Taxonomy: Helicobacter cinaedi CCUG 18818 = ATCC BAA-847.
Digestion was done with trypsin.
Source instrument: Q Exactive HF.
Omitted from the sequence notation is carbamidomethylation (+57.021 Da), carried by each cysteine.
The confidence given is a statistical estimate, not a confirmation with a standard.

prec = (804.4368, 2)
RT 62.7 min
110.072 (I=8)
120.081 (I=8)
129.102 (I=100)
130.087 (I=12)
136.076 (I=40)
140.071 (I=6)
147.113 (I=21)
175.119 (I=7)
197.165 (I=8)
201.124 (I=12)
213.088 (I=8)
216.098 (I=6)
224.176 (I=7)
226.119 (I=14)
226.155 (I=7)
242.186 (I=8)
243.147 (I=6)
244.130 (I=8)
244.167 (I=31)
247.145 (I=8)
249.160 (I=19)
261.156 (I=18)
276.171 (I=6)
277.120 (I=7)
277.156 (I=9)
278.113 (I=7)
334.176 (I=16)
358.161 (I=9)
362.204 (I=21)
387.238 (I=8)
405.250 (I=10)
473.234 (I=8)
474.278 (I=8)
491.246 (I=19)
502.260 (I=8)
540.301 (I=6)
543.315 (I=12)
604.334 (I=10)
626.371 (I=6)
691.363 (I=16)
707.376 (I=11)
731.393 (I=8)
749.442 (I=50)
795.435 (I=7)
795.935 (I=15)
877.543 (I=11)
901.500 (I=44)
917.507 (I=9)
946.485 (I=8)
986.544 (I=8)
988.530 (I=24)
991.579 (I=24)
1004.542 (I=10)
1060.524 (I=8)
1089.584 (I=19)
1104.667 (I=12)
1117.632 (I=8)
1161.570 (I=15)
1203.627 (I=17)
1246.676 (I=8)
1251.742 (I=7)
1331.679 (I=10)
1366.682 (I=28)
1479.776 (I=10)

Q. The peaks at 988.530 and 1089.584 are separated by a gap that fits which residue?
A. The gap amounts to 101.054; the matching residue is threonine (T) at residue mass 101.048.

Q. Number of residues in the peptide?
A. 14 residues in total.

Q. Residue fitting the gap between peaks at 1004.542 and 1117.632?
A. That is a gap of 113.090, so it matches leucine or isoleucine (L/I) (residue mass 113.084).

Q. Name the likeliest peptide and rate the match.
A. KLYNTSPLSIETNK
Probability: 99%

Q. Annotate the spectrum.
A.
m/z 129.102: y1-H2O+
m/z 901.500: y8+
m/z 136.076: imm. Y
m/z 1366.682: y12+
m/z 988.530: y9+
m/z 362.204: y3+
m/z 147.113: y1+
m/z 1089.584: y10+
m/z 491.246: y4+
m/z 249.160: LY-CO internal
m/z 261.156: y2+
m/z 1203.627: y11+
m/z 691.363: y6+
m/z 795.935: parent-NH3++
m/z 201.124: LS internal
m/z 130.087: y1-NH3+
m/z 707.376: b6+
m/z 405.250: b3+
m/z 1004.542: b9+
m/z 604.334: y5+
m/z 1479.776: y13+
m/z 917.507: b8+
m/z 277.156: LY internal
m/z 387.238: b3-H2O+
m/z 502.260: b4-NH3+
m/z 731.393: b13++
m/z 473.234: y4-H2O+
m/z 242.186: b2+
m/z 986.544: b9-H2O+
m/z 244.130: y2-NH3+
m/z 1117.632: b10+
m/z 1246.676: b11+
m/z 224.176: b2-H2O+
m/z 278.113: YN internal
m/z 795.435: parent-H2O++
m/z 540.301: PLSIE internal
m/z 243.147: y2-H2O+
m/z 216.098: NT internal